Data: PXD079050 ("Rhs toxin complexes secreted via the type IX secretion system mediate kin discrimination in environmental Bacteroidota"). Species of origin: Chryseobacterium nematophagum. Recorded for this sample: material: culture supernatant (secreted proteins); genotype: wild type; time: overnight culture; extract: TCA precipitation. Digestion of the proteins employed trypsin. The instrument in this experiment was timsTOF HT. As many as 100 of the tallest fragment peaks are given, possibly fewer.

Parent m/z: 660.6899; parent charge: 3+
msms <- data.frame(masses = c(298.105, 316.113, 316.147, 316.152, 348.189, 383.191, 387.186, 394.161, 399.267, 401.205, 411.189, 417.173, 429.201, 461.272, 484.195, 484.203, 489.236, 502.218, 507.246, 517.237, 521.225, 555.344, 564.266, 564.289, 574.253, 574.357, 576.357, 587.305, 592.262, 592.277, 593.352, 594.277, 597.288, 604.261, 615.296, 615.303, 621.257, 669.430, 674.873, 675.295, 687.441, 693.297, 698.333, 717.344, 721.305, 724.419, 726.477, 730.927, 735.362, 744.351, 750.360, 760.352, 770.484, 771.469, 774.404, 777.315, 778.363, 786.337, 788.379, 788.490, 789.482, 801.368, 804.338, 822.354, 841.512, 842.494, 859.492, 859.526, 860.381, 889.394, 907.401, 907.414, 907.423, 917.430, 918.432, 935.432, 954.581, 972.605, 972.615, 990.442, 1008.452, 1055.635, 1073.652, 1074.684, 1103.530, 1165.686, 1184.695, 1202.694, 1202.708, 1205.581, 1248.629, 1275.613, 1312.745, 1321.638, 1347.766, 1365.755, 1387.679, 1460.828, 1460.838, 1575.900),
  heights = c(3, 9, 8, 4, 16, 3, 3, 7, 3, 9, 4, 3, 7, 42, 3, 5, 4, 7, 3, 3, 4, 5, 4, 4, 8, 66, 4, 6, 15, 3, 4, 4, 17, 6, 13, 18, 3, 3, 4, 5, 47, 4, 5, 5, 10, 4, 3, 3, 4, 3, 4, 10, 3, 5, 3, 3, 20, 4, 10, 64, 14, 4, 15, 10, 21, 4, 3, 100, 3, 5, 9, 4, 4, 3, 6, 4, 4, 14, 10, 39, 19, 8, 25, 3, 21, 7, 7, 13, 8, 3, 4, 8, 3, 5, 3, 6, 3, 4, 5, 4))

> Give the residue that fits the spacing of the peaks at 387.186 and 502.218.
The step is 115.032; aspartate (D) has residue mass 115.027 and matches it.

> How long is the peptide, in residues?
18 residues in total.

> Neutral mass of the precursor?
1979.048 Da, from (m/z − 1.00728) × 3.

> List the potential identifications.
SVEADLYETLATLLLNSK [99%]

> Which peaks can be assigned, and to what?
internal-EAD-H2O: 298.105
internal-EAD: 316.113
b(3): 316.152
y(3): 348.189
b(4): 387.186
internal-YET: 394.161
internal-EADL: 429.201
y(4): 461.272
b(5)-H2O: 484.203
b(5): 502.218
internal-LYET: 507.246
internal-DLYE: 521.225
y(5): 574.357
a(6): 587.305
b(6)-H2O: 597.288
b(6): 615.296
y(6)-H2O: 669.430
y(12)-NH3++: 674.873
y(6): 687.441
y(13)-H2O++: 730.927
b(7)-H2O: 760.352
y(7)-H2O: 770.484
y(7)-NH3: 771.469
b(7): 778.363
y(7): 788.490
y(8)-H2O: 841.512
y(8)-NH3: 842.494
y(8): 859.526
b(8)-H2O: 889.394
b(8): 907.401
y(9)-H2O: 954.581
y(9): 972.605
b(9)-H2O: 990.442
b(9): 1008.452
y(10)-H2O: 1055.635
y(10): 1073.652
b(10)-H2O: 1103.530
y(11)-H2O: 1184.695
y(11): 1202.694
b(12)-H2O: 1275.613
y(12)-H2O: 1347.766
y(12): 1365.755
y(13)-H2O: 1460.838

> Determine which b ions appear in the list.
b3, b4, b5, b6, b7, b8 and b9.

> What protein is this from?
Uncharacterized protein (D1632_11715, A0A3M7L8K2), residues 141 to 158 (other genes whose proteins hold it: 1).

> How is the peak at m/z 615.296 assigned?
That's b(6) at m/z 615.296, in other words the first 6 residues (SVEADL), charge 1+.